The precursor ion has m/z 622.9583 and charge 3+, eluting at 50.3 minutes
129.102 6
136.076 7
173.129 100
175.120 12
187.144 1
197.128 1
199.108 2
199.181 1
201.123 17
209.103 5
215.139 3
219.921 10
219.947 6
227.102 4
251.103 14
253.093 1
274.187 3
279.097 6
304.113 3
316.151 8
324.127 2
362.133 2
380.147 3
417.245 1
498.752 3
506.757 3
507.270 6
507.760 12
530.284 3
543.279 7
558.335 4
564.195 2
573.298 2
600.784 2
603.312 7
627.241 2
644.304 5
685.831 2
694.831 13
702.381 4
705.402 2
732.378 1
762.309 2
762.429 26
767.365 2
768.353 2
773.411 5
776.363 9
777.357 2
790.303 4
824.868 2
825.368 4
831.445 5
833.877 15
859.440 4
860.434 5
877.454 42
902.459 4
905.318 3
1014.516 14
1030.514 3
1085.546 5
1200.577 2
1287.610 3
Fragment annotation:
* 175.120 = y1
* 274.187 = y2
* 558.335 = y5
* 705.402 = y6
* 762.429 = y7
* 877.454 = y8
* 1014.516 = y9
* 507.760 = y9++
* 1085.546 = y10
* 543.279 = y10++
* 1200.577 = y11
* 600.784 = y11++
* 1287.610 = y12
* 644.304 = y12++
* 694.831 = y13++
* 776.363 = y14++
* 833.877 = y15++
* 201.123 = b2
* 316.151 = b3
* 860.434 = y8-NH3
* 685.831 = y13-H2O++
* 767.365 = y14-H2O++
* 824.868 = y15-H2O++
* 825.368 = y15-NH3++
* 173.129 = a2
* 209.103 = internal-AH
* 251.103 = internal-DY-CO
* 253.093 = internal-HN[+0.9840]
* 279.097 = internal-DY
* 304.113 = internal-TSD
* 362.133 = internal-DYT-H2O
* 380.147 = internal-DYT
* 136.076 = imm. Y
Peptide call: TVDYTSDAHN[+0.9840]GFNAVVR
Confidence: confident, 99%
Modifications: deamidation on N10; Formula: C80H119N23O29; Mass error: -0.7 ppm; Bond coverage: 13 of 16; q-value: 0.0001; Precursor neutral mass: 1865.853 Da; Order not fixed by the main ion series: T1-V2, N13-V15

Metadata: The sample analysed here came from Drosophila melanogaster. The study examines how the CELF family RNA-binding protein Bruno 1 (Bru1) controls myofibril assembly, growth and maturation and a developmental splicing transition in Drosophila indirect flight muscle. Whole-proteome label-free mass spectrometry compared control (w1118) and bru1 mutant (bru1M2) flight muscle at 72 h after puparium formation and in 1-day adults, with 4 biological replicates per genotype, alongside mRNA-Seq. Sample conditions: material: flight muscle. Digestion protease: trypsin. How were the spectra acquired? On Q Exactive HF, using HCD.